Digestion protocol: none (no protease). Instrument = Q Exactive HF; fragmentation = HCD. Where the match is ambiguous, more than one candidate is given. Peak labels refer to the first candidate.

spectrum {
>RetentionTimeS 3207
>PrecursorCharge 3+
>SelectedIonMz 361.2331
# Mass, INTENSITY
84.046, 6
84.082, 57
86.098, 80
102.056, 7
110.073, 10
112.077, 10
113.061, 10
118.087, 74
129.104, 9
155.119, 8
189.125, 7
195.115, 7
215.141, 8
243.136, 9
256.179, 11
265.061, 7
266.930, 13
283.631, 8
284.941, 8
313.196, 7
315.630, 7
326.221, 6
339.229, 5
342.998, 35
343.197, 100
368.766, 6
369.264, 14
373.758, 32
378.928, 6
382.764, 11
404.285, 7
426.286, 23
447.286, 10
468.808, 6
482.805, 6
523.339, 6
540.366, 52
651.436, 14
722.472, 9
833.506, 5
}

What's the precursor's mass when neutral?
Neutral mass = 3 × (m/z − 1.00728) = 1080.677 Da.

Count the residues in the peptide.
Number of residues: 10.

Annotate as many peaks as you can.
imm(E-H2O) = 84.046; imm(K-NH3) = 84.082; imm(L/I) = 86.098; imm(E) = 102.056; y1 = 118.087; y2 = 189.125; internal-IE-CO = 215.141; internal-IE = 243.136; b2 = 256.179; b6²⁺ = 326.221; b3 = 369.264; b7-H2O²⁺ = 373.758; b7²⁺ = 382.764; b4 = 426.286; b8²⁺ = 447.286; b9²⁺ = 482.805; b5 = 523.339; b6 = 651.436

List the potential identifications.
1) RVLGPKIEAV [0.99]

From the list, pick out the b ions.
b2, b3, b4, b5, b6, b7, b8 and b9.

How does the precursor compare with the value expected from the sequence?
The m/z should be 361.2291 in theory, so the error is +11.0 ppm.

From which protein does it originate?
Hepatoma-derived growth factor-related protein 2 (HDGFL2, Q7Z4V5), residues 549 to 558.